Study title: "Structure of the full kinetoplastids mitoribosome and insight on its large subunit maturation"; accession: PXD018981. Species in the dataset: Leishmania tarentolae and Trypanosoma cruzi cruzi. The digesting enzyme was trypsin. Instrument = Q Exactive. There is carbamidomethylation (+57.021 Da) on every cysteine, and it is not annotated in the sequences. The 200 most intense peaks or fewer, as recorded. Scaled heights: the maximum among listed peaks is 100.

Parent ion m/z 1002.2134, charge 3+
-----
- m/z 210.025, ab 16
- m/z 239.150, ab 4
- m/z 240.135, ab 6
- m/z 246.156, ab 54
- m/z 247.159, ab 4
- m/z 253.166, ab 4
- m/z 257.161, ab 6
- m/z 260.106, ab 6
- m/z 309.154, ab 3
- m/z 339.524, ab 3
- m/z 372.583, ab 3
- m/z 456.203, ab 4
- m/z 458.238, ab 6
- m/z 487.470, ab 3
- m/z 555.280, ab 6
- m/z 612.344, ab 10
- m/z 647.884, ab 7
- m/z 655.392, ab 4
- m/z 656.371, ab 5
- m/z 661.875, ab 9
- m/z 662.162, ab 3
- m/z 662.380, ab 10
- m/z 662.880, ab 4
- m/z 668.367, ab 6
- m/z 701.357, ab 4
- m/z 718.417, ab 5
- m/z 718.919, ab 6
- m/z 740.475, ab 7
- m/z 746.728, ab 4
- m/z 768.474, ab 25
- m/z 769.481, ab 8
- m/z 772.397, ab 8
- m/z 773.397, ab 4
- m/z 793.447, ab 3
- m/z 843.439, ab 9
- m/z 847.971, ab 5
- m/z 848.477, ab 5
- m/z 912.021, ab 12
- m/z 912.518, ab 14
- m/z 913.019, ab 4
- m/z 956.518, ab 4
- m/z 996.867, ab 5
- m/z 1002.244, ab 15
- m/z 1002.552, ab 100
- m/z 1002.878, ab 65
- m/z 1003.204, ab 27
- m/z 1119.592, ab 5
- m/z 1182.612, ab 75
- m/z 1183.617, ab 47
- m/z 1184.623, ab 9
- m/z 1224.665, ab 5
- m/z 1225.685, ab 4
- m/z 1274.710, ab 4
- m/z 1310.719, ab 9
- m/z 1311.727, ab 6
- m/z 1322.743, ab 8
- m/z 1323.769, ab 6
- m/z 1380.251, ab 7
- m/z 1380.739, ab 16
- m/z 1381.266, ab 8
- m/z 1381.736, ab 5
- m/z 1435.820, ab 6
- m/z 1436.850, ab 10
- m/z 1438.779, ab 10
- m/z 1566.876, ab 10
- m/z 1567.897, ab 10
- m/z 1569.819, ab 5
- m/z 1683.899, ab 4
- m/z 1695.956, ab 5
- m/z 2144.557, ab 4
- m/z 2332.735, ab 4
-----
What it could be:
* IRDKAAIPTQEVLMQKPELAAGSVPN[Deamidated]AR 99%
Modifications: deamidation on N26 | Elemental formula: C130H222N38O41S | Calculated monoisotopic mass: 3003.6175 Da | Cleavages seen: 16 of 27 | Measured neutral mass: 3003.618 Da
What each peak is: 246.156 (y2), 458.238 (y4), 701.357 (y7), 772.397 (y8), 843.439 (y9), 956.518 (y10), 1182.612 (y12), 1310.719 (y13), 1438.779 (y14), 1569.819 (y15), 257.161 (b4^2+), 655.392 (b6), 768.474 (b7), 612.344 (b11^2+), 1322.743 (b12), 661.875 (b12^2+), 1435.820 (b13), 718.417 (b13^2+), 1566.876 (b14), 847.971 (b15^2+), 912.021 (b16^2+), 1224.665 (b23^2+), 1380.251 (b26^2+), 253.166 (b2-NH3), 740.475 (a7), 260.106 (internal MQ), 555.280 (internal PTQEV), 668.367 (internal PTQEVL), 247.159 (y2 isotope), 662.380 (b12^2+ isotope), 662.880 (b12^2+ 2nd isotope), 718.919 (b13^2+ isotope), 769.481 (b7 isotope), 773.397 (y8 isotope), 848.477 (b15^2+ isotope), 912.518 (b16^2+ isotope), 913.019 (b16^2+ 2nd isotope), 1183.617 (y12 isotope), 1184.623 (y12 2nd isotope), 1311.727 (y13 isotope)